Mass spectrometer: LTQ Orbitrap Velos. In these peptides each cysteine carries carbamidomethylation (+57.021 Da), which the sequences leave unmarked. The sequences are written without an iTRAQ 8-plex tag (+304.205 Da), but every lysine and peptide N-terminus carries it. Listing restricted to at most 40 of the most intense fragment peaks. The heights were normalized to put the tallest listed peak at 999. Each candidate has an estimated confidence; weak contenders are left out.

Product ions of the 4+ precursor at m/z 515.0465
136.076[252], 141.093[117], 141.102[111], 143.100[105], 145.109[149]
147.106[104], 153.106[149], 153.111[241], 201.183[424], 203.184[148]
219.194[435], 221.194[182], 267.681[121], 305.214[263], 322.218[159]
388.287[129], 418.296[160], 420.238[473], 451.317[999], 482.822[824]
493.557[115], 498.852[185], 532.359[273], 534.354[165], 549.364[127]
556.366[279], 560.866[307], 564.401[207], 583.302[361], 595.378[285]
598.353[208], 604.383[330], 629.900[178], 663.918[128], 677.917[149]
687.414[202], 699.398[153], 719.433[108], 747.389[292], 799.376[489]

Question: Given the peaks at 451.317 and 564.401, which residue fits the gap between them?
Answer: Observed difference: 113.084. Matching residue: leucine or isoleucine (L/I). Residue mass: 113.084.

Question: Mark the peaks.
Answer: 451.317 is y1, 564.401 is y2, 498.852 is y3²⁺, 556.366 is y4²⁺, 629.900 is y5²⁺, 687.414 is y6²⁺, 420.238 is b1, 583.302 is b2, 799.376 is b4, 747.389 is b7²⁺, 136.076 is imm(Y), 305.214 is intact tag

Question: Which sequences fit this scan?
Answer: DYTDFDKIK (confidence 99%)

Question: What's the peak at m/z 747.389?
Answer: The signal at m/z 747.389 corresponds to b7²⁺, namely the first 7 residues (DYTDFDK), charge 2+.

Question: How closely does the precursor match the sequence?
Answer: A theoretical m/z of 515.0475 puts the error at -1.9 ppm.

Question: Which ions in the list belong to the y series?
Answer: y1, y2, y3, y4, y5 and y6.

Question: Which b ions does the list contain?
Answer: b1, b2, b4 and b7.